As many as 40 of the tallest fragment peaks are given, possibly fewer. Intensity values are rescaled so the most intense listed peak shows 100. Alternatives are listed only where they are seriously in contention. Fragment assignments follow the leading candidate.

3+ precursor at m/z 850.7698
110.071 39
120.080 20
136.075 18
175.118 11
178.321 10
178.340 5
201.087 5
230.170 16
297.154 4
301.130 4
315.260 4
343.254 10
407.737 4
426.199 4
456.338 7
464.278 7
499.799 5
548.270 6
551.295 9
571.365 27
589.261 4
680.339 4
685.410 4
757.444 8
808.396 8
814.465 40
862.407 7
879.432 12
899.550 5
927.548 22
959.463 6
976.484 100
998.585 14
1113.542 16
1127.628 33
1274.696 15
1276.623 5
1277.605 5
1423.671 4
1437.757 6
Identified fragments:
y1 +R 175.12
y4 +YNV 551.30
y5 +E 680.34
y6 +Q 808.40
y7 +A 879.43
y8 +P 976.48
y9 +H 1113.54
y11 +FY 1423.67
b1 +(tmt)-L 343.25
b2 +I 456.34
b3 +D 571.37
b4 +W 757.44
b5 +G 814.47
b6 +L 927.55
b7 +A 998.59
b8 +E 1127.63
b9 +F 1274.70
b10 +Y 1437.76
y7-NH3 862.41
y8-NH3 959.46
y9-H2O^2 548.27
a1 315.26
a6 899.55
AE internal 201.09
PAQ internal 297.15
YH internal 301.13
PAQE internal 426.20
PAQEY internal 589.26
Imm-H 110.07
Imm-F 120.08
Imm-Y 136.08
intact tag 230.17
Candidate: (tmt)-LIDWGLAEFYHPAQEYNVR 0.99
Modifications: a TMT 6/10/11-plex tag on the N-terminus; Elemental formula: C117[13C]4H173N28[15N]O32; Calculated monoisotopic mass: 2549.2906 Da; Precursor error: -1.2 ppm; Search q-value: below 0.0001; Source protein: Casein kinase II subunit alpha' (CSNK2A2, P19784); Residues: 174-192; Organism: Homo sapiens; Precursor neutral mass: 2549.288 Da; Residues the ladder does not order: Y16-V18

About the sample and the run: The biological source of the sample is Homo sapiens. Sample details: material: cultured cells. Proteolysis: trypsin. MS/MS on Orbitrap Fusion Lumos, fragmentation by HCD.